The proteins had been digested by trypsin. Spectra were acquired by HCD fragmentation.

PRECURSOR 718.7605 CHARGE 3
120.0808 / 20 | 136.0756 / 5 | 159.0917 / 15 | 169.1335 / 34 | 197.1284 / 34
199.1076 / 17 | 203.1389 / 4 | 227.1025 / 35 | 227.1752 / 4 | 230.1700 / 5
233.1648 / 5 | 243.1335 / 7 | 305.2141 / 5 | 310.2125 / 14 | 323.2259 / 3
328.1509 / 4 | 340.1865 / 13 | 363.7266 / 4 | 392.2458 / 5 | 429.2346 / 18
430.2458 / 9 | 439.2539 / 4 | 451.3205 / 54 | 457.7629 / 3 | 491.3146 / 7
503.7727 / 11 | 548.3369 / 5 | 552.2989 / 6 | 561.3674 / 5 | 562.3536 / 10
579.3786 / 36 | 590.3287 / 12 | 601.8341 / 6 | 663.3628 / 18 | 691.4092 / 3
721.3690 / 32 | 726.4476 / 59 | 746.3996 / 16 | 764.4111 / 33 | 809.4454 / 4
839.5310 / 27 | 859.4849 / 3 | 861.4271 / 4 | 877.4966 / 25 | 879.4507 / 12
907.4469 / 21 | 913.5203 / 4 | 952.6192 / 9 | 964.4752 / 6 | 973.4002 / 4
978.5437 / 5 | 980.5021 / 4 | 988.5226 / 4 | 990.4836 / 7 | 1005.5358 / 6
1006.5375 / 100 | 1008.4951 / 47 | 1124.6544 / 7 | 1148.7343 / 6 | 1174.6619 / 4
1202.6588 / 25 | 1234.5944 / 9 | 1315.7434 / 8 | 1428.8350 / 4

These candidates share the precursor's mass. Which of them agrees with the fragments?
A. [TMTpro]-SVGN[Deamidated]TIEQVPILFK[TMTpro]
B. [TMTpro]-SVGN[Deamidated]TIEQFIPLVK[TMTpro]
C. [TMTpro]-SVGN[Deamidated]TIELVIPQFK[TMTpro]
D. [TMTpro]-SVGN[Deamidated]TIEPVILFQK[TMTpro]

[TMTpro]-SVGN[Deamidated]TIEPVILFQK[TMTpro] (D). b and y ions that find a matching peak: 9 for A, 9 for B, 12 for C and 17 for D.

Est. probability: 99%
Fragment annotation:
imm(F)	120.08
int(PV-28)	169.13
int(PV)	197.13
int(EP-28)	199.11
int(EP)	227.10
int(IL)	227.18
int(IE)	243.13
intact tag	305.21
int(PVI)	310.21
int(IEP)	340.19
y3(2+)	363.73
b1	392.25
int(IEPV)	439.25
y1	451.32
b2	491.31
b3	548.34
y2-18	561.37
y2-17	562.35
y2	579.38
b4	663.36
y3	726.45
b5-18	746.40
b5	764.41
y4	839.53
b6-18	859.48
b6	877.50
y5	952.62
a7	978.54
b7-18	988.52
b7	1006.54
y7	1148.73
a9	1174.66
b9	1202.66
b10	1315.74
b11	1428.84